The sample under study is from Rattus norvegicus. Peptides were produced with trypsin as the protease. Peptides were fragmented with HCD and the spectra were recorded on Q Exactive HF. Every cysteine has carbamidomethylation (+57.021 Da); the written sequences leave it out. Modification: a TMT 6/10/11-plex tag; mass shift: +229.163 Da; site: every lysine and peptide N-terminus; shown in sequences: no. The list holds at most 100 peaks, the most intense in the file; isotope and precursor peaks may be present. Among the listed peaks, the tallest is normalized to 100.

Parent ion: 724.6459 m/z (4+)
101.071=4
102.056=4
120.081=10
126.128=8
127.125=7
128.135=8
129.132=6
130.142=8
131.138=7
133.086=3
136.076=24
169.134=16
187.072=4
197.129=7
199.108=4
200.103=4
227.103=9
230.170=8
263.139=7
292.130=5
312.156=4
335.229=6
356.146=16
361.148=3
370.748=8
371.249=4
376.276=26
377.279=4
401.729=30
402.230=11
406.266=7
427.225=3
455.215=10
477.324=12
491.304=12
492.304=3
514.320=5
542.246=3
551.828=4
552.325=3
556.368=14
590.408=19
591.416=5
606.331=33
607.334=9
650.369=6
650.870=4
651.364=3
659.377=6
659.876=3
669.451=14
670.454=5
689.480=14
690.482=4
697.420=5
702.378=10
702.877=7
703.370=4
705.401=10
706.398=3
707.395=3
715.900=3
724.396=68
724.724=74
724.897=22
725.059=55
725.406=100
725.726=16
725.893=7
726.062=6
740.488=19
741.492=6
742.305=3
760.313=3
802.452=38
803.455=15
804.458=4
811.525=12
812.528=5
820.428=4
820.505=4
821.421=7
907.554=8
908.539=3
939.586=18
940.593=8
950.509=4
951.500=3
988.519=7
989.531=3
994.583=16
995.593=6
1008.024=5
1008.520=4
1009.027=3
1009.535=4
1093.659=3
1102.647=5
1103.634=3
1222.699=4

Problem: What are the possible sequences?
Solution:
- INVLAAQYQSLLNSYGEPVDDK | confident, 99%

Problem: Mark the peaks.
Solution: y(1)+ (376.276) | y(2)+ (491.304) | y(3)+ (606.331) | y(4)+ (705.401) | y(5)+ (802.452) | y(5)++ (401.729) | y(7)+ (988.519) | b(3)+ (556.368) | b(4)+ (669.451) | b(5)+ (740.488) | b(6)+ (811.525) | b(7)+ (939.586) | b(8)+ (1102.647) | internal PV-CO (169.134) | internal GE (187.072) | internal PV (197.129) | internal EP-CO (199.108) | internal AQ (200.103) | internal EP (227.103) | internal QY (292.130) | internal PVD (312.156) | Imm-Q (101.071) | Imm-E (102.056) | Imm-Y (136.076) | tag ion (230.170) | reporter (126.128) | reporter (127.125) | reporter (128.135) | reporter (129.132) | reporter (130.142) | reporter (131.138) | y(1)+ 13C (377.279) | y(5)++ 13C (402.230) | y(2)+ 13C (492.304) | y(3)+ 13C (607.334) | b(4)+ 13C (670.454) | y(4)+ 13C (706.398) | b(5)+ 13C (741.492) | y(5)+ 13C (803.455) | y(5)+ 13C2 (804.458) | b(6)+ 13C (812.528) | b(7)+ 13C (940.593)

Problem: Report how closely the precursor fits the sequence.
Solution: The mass error is +3.9 ppm, as the calculated m/z is 724.6431.